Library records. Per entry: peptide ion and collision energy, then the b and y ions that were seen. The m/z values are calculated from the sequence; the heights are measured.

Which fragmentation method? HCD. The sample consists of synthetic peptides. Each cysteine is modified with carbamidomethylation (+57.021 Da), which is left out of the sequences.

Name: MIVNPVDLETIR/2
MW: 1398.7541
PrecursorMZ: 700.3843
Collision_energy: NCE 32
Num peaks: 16
175.119 9 y(1)
245.132 54 b(2)
288.203 2 y(2)
344.200 13 b(3)
389.251 7 y(3)
458.243 5 b(4)
471.766 28 y(8)²⁺
518.293 7 y(4)
528.788 4 y(9)²⁺
631.377 24 y(5)
746.404 25 y(6)
845.473 11 y(7)
942.525 100 y(8)
1056.568 44 y(9)
1155.637 36 y(10)
1268.721 1 y(11)

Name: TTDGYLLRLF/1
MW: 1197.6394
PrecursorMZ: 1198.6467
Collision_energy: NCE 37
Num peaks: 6
375.151 17 b(4)
435.271 9 y(3)
538.214 9 b(5)
661.440 9 y(5)
881.524 100 y(7)
920.484 10 b(8)

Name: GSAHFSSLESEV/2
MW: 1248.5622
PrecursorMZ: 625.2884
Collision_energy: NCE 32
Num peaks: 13
118.086 37 y(1)
247.129 12 y(2)
334.161 14 y(3)
353.157 38 b(4)
458.712 8 b(9)²⁺
500.225 46 b(5)
502.228 8 b(10)²⁺
587.257 39 b(6)
674.289 52 b(7)
787.373 69 b(8)
916.416 100 b(9)
1003.448 48 b(10)
1132.491 25 b(11)